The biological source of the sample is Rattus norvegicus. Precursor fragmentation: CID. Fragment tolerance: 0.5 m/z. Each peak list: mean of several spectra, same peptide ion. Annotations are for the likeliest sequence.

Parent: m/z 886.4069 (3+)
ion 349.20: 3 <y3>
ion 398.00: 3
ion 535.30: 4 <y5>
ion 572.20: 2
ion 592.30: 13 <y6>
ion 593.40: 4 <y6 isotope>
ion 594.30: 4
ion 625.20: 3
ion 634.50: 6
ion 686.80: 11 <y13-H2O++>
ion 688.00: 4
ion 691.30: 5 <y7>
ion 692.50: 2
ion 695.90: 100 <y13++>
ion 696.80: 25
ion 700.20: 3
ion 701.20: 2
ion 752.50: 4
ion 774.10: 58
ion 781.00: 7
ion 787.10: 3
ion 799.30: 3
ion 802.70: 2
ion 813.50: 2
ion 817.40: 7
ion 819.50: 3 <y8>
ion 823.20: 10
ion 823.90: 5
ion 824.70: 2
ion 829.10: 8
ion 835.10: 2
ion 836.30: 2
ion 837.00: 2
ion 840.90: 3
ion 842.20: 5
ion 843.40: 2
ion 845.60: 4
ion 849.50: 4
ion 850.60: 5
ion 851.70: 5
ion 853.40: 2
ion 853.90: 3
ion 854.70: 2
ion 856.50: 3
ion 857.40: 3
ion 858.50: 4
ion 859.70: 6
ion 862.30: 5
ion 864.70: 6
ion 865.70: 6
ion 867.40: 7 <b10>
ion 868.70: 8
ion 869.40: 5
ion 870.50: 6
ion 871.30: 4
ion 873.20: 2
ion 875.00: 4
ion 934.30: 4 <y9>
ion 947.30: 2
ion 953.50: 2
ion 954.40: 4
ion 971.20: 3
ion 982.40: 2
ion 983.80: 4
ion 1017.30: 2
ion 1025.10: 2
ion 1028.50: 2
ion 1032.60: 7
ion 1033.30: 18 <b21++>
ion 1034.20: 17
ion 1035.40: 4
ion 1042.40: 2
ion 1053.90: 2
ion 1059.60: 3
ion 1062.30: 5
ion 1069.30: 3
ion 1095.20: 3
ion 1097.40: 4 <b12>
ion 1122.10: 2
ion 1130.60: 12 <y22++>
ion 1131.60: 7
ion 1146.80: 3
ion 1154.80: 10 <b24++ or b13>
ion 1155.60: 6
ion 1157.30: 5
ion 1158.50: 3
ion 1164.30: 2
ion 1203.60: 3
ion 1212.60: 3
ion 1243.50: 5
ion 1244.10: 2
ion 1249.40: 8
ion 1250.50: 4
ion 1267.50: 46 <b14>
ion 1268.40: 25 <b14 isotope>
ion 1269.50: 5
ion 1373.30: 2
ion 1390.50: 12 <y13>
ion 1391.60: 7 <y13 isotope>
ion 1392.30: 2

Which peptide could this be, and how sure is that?
ATPGAPVSADTEGIPEETDQVGDADSK, high, 99%

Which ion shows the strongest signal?
The ion y13++ gives the peak at m/z 695.90; it corresponds to the last 13 residues (PEETDQVGDADSK), charge 2+.

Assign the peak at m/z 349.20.
The peak at m/z 349.20 is y3: the last 3 residues (DSK), charge 1+.

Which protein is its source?
Transcription initiation factor TFIID subunit 11 (Taf11, Q5U1X0), residues 23 to 49.

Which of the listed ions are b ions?
b10, b12, b14 and b21.